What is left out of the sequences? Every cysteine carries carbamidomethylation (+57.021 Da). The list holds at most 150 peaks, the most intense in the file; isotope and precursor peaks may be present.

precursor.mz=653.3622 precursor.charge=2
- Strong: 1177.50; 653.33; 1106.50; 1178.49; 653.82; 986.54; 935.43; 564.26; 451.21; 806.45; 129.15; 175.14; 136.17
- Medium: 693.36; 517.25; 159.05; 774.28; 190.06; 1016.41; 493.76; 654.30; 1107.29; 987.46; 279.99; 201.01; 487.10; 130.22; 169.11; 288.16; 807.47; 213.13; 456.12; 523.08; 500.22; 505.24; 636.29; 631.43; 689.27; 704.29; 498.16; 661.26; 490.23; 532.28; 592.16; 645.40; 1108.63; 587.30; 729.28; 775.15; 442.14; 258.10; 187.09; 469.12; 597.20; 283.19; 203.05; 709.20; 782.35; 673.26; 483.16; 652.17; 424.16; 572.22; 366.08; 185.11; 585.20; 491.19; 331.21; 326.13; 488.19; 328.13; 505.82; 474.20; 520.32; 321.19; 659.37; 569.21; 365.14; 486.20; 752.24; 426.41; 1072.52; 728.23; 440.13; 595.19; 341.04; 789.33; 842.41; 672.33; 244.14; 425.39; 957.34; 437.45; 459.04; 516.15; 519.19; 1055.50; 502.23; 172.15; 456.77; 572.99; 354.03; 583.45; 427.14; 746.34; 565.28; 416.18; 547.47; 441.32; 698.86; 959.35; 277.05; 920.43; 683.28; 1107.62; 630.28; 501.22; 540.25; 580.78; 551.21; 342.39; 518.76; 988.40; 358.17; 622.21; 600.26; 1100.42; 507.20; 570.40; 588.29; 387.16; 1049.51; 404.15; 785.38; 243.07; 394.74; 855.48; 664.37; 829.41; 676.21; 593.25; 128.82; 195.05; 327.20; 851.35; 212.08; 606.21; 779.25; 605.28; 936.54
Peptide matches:
* KAGNELELLYR (99%)
Modifications: none | Calculated mass: 1304.7089 Da | Precursor error: +0.8 ppm | Species: Trichodesmium erythraeum
Identified fragments: imm(Y) = 136.17, a2 = 172.15, y1 = 175.14, b4-NH3 = 354.03, y3 = 451.21, b5-NH3 = 483.16, b5 = 500.22, y4 = 564.26, y4 M+1 = 565.28, y5 = 693.36, y6 = 806.45, y6 M+1 = 807.47, b8 = 855.48, y7 = 935.43, y7 M+1 = 936.54, y8 = 1049.51, y9 = 1106.50, y10 = 1177.50, y10 M+1 = 1178.49

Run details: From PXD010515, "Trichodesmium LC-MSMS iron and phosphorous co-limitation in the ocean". Organism: Trichodesmium erythraeum IMS101. The digesting enzyme was trypsin. Which instrument? Orbitrap Fusion. The fragment scans are low resolution (about ±0.5 m/z).